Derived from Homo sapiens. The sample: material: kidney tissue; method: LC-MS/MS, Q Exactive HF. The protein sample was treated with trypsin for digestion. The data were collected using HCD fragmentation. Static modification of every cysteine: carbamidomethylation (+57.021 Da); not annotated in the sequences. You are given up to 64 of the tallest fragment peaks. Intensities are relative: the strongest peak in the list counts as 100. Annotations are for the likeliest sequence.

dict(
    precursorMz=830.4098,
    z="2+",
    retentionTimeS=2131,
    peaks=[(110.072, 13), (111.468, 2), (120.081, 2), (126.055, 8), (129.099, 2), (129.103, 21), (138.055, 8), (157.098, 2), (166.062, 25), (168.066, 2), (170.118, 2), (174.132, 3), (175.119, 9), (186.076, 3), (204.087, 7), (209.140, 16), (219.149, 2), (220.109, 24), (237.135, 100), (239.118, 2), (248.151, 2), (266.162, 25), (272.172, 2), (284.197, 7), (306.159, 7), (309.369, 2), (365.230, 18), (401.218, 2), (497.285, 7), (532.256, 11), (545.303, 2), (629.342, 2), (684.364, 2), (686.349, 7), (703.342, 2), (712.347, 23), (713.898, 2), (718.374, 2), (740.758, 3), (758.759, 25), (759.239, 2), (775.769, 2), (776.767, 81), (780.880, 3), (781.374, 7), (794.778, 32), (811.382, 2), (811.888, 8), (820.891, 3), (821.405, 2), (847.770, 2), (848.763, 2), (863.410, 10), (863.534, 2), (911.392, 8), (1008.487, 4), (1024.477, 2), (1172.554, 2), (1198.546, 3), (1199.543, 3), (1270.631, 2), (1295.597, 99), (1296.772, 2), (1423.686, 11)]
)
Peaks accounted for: y1 = 175.119, y2 = 306.159, y4 = 532.256, y7 = 911.392, y8 = 1024.477, y10 = 1198.546, y11 = 1295.597, y12 = 1423.686, y12++ = 712.347, y13++ = 780.880, b2 = 237.135, b3 = 365.230, y12-H2O++ = 703.342, a2 = 209.140, parent-H2O++ = 821.405, internal HK = 266.162, imm H = 110.072, y10 13C = 1199.543
Putative peptide: VHKPSSLSYEPEMR
Estimated probability: 99%
Calculated mass: 1658.8086 Da; Intensity explained: 51%; Bonds covered: 9 of 13; From protein: WD repeat and FYVE domain-containing protein 3 (WDFY3, Q8IZQ1); Residues: 965-978; Species: Homo sapiens; Measured neutral mass: 1658.805 Da